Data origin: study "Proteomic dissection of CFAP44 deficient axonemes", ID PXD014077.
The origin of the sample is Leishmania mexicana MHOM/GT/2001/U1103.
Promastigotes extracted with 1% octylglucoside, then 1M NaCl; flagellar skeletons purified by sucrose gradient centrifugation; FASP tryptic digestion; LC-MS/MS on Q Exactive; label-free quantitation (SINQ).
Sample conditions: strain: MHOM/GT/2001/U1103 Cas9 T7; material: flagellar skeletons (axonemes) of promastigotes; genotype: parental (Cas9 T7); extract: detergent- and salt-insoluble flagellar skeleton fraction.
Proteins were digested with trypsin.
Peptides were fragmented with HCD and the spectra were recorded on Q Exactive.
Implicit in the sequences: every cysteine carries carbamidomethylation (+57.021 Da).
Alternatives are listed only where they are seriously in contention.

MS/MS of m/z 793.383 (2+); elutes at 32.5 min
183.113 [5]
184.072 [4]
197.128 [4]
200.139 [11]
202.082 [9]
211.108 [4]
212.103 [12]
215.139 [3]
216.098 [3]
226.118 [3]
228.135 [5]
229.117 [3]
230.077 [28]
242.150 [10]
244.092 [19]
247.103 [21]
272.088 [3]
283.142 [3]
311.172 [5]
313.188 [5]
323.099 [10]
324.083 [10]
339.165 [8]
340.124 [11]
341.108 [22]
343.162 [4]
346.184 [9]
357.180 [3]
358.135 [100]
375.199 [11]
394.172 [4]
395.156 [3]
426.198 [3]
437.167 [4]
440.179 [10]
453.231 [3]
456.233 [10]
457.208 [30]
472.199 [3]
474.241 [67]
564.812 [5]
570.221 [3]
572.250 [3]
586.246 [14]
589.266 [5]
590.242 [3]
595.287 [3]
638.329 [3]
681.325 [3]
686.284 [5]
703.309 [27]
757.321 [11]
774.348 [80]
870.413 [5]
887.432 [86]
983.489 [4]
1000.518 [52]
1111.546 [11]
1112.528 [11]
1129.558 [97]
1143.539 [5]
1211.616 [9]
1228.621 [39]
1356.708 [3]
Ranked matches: {"NDQVEIIANDQGNR": "near certain, 99%"}
Formula: C63H104N22O26
Monoisotopic mass: 1584.7492 Da
Backbone bonds with an ion: 10 of 13
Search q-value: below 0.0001
Measured neutral mass: 1584.751 Da
Assignments:
y3: 346.18
y4: 474.24
y5: 589.27
y6: 703.31
y7: 774.35
y8: 887.43
y9: 1000.52
y10: 1129.56
y11: 1228.62
b2: 230.08
b3: 358.14
b4: 457.21
b5: 586.25
b10: 1112.53
y4-H2O: 456.23
y6-NH3: 686.28
y7-NH3: 757.32
y8-NH3: 870.41
y9-NH3: 983.49
y10-H2O: 1111.55
b3-H2O: 340.12
b3-NH3: 341.11
b4-NH3: 440.18
b6-H2O: 681.33
a2: 202.08
int(QV-CO): 200.14
int(VE-H2O): 211.11
int(DQ-CO): 216.10
int(QV): 228.14
int(VE): 229.12
int(DQ): 244.09
int(QVE-H2O): 339.17
int(DQV): 343.16
int(QVE): 357.18